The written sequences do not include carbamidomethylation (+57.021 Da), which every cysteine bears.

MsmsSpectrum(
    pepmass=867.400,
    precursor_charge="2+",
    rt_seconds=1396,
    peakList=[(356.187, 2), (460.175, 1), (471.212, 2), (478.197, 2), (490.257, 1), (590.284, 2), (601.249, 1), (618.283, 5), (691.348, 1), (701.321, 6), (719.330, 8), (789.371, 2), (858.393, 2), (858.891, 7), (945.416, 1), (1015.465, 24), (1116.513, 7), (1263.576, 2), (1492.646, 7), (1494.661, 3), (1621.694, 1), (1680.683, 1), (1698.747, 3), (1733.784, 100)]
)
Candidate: IQNDFTPEEEDQIR
Estimated confidence: fairly confident
PTMs: none; Monoisotopic mass: 1732.7904 Da; Intensity explained: 92%; Bond coverage: 6 of 13; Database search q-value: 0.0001; Protein: E3 ubiquitin ligase complex SCF subunit (PDIGIT_LOCUS6329, A0A9W4XQ39); Position in protein: 143-156; Organism: Periconia digitata; Measured neutral mass: 1732.785 Da; Termini: one end was not made by the enzyme; Residues whose order the peaks leave open: I1-Q2, P7-E8, E9-R14
Annotated peaks: parent 1733.784, y8 1015.465, b6 719.330, y9 1116.513, y12 1492.646, parent-NH3++ 858.891, b6-H2O 701.321, b5 618.283, y6 789.371, y10 1263.576, b3 356.187, parent-H2O++ 858.393, b4 471.212, b5-NH3 601.249, b8 945.416

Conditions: This one is from Periconia digitata. The sample: strain: Y3 (CNCM I-4278); material: mycelium. Proteins were subjected to digestion with trypsin. The data come from timsTOF Pro.